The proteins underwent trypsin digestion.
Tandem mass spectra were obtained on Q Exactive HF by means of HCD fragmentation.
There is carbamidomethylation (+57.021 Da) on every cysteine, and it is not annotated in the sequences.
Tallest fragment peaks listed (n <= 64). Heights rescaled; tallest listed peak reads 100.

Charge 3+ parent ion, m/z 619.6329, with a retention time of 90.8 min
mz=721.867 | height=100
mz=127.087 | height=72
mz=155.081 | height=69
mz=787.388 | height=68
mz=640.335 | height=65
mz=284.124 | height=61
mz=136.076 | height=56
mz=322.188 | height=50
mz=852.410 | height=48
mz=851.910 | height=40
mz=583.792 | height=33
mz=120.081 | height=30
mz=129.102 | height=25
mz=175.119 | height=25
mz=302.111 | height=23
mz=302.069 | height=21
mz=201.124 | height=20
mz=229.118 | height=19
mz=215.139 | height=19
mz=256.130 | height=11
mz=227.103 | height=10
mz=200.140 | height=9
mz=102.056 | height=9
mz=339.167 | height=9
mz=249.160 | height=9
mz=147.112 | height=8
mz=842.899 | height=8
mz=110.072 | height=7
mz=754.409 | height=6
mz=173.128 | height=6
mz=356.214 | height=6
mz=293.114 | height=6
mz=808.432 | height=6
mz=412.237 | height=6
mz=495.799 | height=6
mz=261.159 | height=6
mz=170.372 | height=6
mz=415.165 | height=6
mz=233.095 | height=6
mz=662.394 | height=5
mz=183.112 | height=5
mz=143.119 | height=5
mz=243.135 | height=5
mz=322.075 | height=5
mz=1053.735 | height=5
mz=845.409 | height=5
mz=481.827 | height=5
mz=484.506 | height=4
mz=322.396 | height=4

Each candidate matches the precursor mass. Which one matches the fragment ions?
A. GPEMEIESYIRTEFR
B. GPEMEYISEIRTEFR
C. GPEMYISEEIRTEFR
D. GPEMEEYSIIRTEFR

The answer is GPEMYISEEIRTEFR, option C.

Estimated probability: 99%
What each peak is: y1 at 175.119, y2 at 322.188, y9++ at 583.792, y10++ at 640.335, y11++ at 721.867, y12++ at 787.388, y13++ at 851.910, b2 at 155.081, b3 at 284.124, b4 at 415.165, y13-H2O++ at 842.899, a2 at 127.087, a3 at 256.130, int(IS-CO) at 173.128, int(IS-H2O) at 183.112, int(IS) at 201.124, int(EI-CO) at 215.139, int(PE) at 227.103, int(EI) at 243.135, imm E at 102.056, imm F at 120.081, imm Y at 136.076, y13++ isotope at 852.410